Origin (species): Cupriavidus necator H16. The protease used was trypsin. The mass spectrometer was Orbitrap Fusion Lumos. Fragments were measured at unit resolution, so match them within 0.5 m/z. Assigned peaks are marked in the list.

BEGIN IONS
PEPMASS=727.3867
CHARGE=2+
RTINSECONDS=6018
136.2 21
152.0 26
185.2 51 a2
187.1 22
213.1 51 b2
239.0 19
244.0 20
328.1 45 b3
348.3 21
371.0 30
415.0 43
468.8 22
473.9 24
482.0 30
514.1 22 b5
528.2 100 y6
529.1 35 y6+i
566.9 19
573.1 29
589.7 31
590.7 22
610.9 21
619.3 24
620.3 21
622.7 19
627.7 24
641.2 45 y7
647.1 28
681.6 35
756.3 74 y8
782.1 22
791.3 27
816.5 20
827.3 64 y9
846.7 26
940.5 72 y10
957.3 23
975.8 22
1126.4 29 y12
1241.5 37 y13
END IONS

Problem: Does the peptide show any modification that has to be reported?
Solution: No reportable modification.

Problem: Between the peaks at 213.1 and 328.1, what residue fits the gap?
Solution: The interval measures 115.0 and matches aspartate (D), residue mass 115.0.

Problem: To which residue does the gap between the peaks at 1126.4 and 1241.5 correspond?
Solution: The gap equals 115.1 and corresponds to aspartate (D), which has a residue mass of 115.0.

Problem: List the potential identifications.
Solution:
- VLDADLADLPGGAAR: 0.99

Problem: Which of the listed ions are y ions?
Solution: y6, y7, y8, y9, y10, y12 and y13.